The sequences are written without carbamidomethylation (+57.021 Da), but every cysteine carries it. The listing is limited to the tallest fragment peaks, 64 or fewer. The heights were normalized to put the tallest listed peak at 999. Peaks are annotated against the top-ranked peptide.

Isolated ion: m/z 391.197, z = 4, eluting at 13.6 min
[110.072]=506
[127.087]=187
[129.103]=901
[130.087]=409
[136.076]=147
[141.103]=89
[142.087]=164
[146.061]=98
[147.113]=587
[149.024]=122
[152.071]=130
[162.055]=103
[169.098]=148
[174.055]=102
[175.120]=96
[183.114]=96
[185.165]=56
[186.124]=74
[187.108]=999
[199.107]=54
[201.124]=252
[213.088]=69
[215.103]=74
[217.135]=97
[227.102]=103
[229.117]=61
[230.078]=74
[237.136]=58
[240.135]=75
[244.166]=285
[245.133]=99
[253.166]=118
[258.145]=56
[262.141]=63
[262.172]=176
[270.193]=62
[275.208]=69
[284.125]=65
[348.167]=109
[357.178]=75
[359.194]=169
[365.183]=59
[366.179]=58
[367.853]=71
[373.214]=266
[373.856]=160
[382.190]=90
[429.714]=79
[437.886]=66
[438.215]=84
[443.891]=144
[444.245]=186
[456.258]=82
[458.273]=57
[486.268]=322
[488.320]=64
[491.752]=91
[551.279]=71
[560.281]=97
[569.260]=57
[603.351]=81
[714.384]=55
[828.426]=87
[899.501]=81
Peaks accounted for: H immonium at 110.072; y1-H2O at 129.103; y1-NH3 at 130.087; y1 at 147.113; y3²⁺ at 187.108; b2 at 215.103; y2-H2O at 258.145; EVH-H2O internal at 348.167; EVH internal at 366.179; y10³⁺ at 373.856; y4 at 444.245; y9²⁺ at 491.752; y10-H2O²⁺ at 551.279; y10²⁺ at 560.281
Putative peptide: DVEVHTAQTHAPEK
How sure: highly likely
Other contenders: -
Mods: none
Calculated mass: 1560.7532 Da
Backbone bonds with an ion: 6 of 13
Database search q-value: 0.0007
Observed mass: 1560.759 Da

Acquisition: The sample comes from Homo sapiens. Digestion: trypsin. MS/MS on Q Exactive, fragmentation by HCD.